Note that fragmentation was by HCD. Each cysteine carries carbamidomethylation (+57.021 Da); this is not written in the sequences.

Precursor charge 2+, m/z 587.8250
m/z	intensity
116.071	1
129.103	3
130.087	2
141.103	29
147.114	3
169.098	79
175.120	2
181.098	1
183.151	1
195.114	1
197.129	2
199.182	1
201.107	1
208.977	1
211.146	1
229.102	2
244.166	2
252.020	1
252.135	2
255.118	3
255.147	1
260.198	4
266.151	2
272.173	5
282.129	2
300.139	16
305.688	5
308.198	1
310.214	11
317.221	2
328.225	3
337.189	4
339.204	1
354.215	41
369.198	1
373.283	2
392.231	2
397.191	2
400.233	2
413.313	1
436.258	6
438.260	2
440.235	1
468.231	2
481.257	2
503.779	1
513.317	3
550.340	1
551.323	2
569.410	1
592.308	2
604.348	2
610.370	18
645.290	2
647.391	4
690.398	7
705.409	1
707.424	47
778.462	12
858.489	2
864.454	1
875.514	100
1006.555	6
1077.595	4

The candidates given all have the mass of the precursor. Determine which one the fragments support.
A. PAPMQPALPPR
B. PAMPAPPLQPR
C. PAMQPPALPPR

B, that is, PAMPAPPLQPR. The b and y ions that match come to 9 for A, 18 for B and 9 for C.

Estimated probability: 99%
Labelled peaks: 875.51 y8 | 169.10 b2 | 707.42 y6 | 354.22 y6++ | 141.10 a2 | 610.37 y5 | 300.14 b3 | 778.46 y7 | 690.40 y6-NH3 | 436.26 PPLQ internal | 1006.56 y9 | 305.69 y5++ | 272.17 y2 | 1077.60 y10 | 513.32 y4 | 175.12 y1 | 604.35 PAPPLQ internal | 858.49 y8-NH3 | 266.15 PAP internal | 397.19 b4 | 400.23 y3 | 282.13 b3-H2O | 438.26 y8++ | 229.10 MP internal | 468.23 b5 | 440.24 a5 | 339.20 PLQ internal | 195.11 PP internal | 201.11 MP-CO internal | 255.15 y2-NH3 | 183.15 PL-CO internal | 503.78 y9++ | 308.20 PPL internal | 369.20 a4 | 211.15 PL internal